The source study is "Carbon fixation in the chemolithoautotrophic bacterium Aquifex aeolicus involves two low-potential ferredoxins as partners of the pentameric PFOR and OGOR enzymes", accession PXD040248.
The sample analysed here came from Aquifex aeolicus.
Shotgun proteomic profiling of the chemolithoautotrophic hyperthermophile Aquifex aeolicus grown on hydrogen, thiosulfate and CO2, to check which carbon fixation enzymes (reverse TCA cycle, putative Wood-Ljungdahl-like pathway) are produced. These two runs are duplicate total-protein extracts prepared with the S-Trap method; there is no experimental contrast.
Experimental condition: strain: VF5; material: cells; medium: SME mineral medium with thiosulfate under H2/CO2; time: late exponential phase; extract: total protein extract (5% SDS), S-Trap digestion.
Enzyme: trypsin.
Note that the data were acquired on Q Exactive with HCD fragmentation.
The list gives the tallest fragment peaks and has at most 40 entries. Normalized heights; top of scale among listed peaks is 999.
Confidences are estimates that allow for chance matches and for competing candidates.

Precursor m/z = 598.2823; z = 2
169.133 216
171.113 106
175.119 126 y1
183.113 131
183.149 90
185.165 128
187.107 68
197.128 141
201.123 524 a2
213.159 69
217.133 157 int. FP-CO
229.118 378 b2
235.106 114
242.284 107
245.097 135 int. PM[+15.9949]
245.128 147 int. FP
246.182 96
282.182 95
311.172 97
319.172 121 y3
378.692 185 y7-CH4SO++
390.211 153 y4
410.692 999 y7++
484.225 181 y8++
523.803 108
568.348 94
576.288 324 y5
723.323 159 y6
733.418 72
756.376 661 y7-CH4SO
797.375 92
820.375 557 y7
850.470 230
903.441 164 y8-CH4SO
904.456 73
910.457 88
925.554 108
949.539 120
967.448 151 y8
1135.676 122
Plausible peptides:
1. EVFPM[+15.9949]WAGSR (high, 99%)
Modified residues: oxidation on M5
Calculated monoisotopic mass: 1194.5492 Da
Precursor error: +0.7 ppm
Matched intensity: 67%
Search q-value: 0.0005
From protein: Ferredoxin oxidoreductase alpha subunit (forA1, O67254)
Species: Aquifex aeolicus
Neutral mass: 1194.550 Da
Residues whose order the peaks leave open: E1-V2, G8-S9